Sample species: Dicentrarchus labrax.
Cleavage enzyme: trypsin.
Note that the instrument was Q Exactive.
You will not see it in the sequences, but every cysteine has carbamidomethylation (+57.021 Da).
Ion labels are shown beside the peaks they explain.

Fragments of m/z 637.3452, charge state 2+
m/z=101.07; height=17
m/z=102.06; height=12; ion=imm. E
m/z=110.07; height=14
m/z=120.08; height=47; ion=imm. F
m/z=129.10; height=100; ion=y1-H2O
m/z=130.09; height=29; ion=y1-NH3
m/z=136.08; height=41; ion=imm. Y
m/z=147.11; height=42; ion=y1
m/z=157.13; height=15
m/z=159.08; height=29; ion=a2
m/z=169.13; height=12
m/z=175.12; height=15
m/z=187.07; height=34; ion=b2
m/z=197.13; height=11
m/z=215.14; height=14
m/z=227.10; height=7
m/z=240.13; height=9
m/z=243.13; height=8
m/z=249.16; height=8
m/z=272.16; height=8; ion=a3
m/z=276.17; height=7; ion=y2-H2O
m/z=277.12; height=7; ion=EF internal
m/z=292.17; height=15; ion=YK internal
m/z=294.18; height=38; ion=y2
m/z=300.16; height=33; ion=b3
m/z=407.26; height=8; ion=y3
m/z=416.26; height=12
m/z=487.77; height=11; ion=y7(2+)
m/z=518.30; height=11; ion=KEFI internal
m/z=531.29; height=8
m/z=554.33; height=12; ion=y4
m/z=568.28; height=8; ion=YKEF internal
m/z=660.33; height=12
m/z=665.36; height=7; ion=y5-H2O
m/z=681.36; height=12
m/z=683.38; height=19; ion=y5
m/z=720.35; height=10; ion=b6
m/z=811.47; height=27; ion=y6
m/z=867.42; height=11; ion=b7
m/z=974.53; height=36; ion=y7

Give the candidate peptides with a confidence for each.
* DAIYKEFIFK (99%)

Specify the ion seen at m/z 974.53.
Ion: y7. m/z: 974.53. Corresponds to the last 7 residues (YKEFIFK), charge 1+.